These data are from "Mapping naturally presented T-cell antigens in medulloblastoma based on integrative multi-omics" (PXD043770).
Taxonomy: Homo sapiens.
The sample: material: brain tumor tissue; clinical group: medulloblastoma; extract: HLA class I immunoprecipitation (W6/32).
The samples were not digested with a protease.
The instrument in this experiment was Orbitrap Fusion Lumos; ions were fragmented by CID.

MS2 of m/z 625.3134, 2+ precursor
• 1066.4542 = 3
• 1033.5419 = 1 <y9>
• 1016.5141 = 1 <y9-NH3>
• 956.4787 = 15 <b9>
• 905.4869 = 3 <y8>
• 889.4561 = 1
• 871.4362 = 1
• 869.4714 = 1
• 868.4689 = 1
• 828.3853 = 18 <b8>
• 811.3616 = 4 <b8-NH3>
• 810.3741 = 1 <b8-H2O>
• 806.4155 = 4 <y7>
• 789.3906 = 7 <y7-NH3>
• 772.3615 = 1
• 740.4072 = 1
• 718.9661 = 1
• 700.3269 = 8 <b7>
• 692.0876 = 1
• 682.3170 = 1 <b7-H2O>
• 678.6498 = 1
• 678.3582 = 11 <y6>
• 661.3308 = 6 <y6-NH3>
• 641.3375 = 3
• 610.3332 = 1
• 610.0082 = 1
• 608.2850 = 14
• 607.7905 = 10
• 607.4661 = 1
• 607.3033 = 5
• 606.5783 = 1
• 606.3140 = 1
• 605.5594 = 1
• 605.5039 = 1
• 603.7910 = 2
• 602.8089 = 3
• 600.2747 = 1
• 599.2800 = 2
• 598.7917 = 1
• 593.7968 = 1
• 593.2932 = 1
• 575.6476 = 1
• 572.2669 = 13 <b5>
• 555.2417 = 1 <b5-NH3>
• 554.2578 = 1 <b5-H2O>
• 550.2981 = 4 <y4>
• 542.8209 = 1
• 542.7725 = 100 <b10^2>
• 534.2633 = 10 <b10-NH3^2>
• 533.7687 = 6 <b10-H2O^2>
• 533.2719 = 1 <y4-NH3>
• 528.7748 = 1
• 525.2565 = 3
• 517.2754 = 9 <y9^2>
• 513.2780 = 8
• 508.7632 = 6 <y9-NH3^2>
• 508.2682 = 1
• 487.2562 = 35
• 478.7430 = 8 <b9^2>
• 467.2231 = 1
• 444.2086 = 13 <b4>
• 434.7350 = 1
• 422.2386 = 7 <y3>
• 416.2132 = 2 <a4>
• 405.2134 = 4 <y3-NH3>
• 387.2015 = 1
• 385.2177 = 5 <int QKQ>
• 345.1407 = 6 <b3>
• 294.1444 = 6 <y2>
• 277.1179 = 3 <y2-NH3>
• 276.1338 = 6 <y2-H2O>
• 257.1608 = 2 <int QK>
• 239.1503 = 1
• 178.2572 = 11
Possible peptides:
#1 SEQVQGAQKQF (0.99)
Modifications: none | Error: +1.9 ppm | Bond coverage: 8 of 10 | Protein match: Tyrosine-protein kinase JAK1 (JAK1, P23458) | Residues: 485-495 | Organism: Homo sapiens | Order taken from the database: S1-E2, G6-A7